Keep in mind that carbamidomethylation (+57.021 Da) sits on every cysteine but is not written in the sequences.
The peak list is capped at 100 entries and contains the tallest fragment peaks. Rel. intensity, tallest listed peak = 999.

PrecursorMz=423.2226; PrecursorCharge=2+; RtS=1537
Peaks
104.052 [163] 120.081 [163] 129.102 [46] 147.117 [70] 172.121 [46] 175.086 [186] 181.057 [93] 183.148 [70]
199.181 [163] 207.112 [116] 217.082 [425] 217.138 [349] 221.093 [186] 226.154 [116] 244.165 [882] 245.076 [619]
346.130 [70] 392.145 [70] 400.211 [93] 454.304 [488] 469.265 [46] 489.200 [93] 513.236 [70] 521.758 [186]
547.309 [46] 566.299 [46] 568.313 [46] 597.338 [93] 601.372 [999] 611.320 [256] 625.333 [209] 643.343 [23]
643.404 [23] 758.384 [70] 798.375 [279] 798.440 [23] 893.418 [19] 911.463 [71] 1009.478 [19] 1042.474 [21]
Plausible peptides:
1. DEFPIPK: fairly high
Mods: none | Chemical formula: C40H60N8O12 | Precursor error: -2.9 ppm | Cleavages seen: 4 of 6 | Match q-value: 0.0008 | Protein: L-ascorbate oxidase homolog (LOC101492328, A0A1S2Y808) | Protein's organism: Cicer arietinum | Residues the ladder does not order: D1-E2, P6-K7
Explained peaks: 120.081 [imm F], 129.102 [y1-H2O], 217.082 [a2], 226.154 [y2-H2O], 244.165 [y2], 245.076 [b2], 392.145 [b3], 454.304 [y4], 489.200 [b4], 601.372 [y5]

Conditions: Sample organism: Cicer arietinum. The protein sample was treated with trypsin for digestion. Instrument = TripleTOF 6600.